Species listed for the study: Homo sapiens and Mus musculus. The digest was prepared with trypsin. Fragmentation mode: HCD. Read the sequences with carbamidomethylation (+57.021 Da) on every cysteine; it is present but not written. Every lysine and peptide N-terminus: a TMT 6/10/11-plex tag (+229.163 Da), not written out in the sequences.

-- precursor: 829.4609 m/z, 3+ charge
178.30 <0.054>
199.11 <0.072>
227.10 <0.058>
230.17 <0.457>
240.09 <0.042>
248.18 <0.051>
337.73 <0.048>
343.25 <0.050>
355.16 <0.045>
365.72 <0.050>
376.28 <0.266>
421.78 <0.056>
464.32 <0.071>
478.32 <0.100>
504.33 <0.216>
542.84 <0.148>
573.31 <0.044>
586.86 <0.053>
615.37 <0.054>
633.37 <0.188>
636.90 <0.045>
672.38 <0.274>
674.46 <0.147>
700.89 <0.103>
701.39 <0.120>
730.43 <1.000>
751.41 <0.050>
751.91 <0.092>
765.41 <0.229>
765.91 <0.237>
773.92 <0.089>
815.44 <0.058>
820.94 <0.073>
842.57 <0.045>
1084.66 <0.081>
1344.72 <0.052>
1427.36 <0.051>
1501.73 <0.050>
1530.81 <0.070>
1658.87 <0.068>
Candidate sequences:
1) SKPALESGDGEQVPEQK (99%)
Elemental formula: C99[13C]12H183N24[15N]3O36
Monoisotopic mass: 2485.3633 Da
Share of listed intensity explained: 80%
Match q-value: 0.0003
From protein: Ubiquitin carboxyl-terminal hydrolase 5 (Usp5, P56399)
Position in protein: 390-406
Taxon: Mus musculus
Termini: one end was not made by the enzyme
Ion assignments: internal PE-CO at 199.11; internal PE at 227.10; intact tag at 230.17; b2^2 at 337.73; internal PEQ at 355.16; y4^2 at 365.72; y1 at 376.28; b4^2 at 421.78; b5^2 at 478.32; y2 at 504.33; b6^2 at 542.84; y3-H2O at 615.37; y3 at 633.37; b9^2 at 672.38; b2 at 674.46; b10^2 at 700.89; b10^2 isotope at 701.39; y4 at 730.43; b11^2 at 765.41; b11^2 isotope at 765.91; b12-NH3^2 at 820.94; b6 at 1084.66